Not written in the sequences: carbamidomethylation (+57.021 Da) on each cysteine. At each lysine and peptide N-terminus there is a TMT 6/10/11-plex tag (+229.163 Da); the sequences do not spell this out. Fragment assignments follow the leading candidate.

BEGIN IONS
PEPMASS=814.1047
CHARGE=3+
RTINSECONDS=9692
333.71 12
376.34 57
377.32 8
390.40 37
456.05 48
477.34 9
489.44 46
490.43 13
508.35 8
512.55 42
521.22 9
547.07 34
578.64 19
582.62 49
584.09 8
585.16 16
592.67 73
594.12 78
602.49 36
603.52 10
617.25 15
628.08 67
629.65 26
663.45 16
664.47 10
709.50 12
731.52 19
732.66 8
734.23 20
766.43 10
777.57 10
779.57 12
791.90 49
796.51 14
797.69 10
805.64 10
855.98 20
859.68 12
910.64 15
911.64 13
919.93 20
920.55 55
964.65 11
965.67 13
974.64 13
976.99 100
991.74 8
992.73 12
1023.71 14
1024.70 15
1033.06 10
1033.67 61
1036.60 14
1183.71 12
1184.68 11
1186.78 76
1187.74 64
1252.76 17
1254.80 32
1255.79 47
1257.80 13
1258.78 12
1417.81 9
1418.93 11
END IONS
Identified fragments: [(376.34, "y1 +K"), (489.44, "y2 +L"), (602.49, "y3 +L"), (731.52, "y4 +E"), (859.68, "y5 +Q"), (974.64, "y6 +D"), (1186.78, "y8 +PD"), (594.12, "y8 2+"), (1257.80, "y9 +A"), (629.65, "y9 2+"), (1417.81, "y10 +C"), (709.50, "y10 2+"), (333.71, "b4 2+"), (779.57, "b5 +L"), (390.40, "b5 2+"), (910.64, "b6 +M"), (456.05, "b6 2+"), (1023.71, "b7 +L"), (512.55, "b7 2+"), (1183.71, "b8 +C"), (592.67, "b8 2+"), (1254.80, "b9 +A"), (628.08, "b9 2+"), (734.23, "b11 2+ +PD"), (919.93, "b14 2+ +DQE"), (1033.06, "b16 2+ +LL"), (377.32, "y1 isotope"), (490.43, "y2 isotope"), (603.52, "y3 isotope"), (732.66, "y4 isotope"), (1184.68, "b8 isotope"), (1187.74, "y8 isotope"), (1258.78, "y9 isotope")]
Assignment: LGHELMLCAPDDQELLK
Probability: 99%
Mods: only the fixed ones; Monoisotopic mass: 2439.2907 Da; Error: +0.6 ppm; Backbone bonds with an ion: 12 of 16; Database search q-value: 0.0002; Species: Homo sapiens; Stretches of unproven order: L1-E4, P10-D11

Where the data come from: The sample comes from Homo sapiens. The sample: run type: fraction series; strain: Jurkat; material: cells; health: T-cell acute lymphoblastic leukemia cell line; time: 4 hours; tmt channels: vehicle (DMSO) x3, ALV1 1 µM, ALV2 1 µM; fraction: 18. Protease: trypsin. Acquisition details: instrument Orbitrap Fusion Lumos, fragmentation CID. Fragment masses are of low resolution, good to about 0.5 m/z.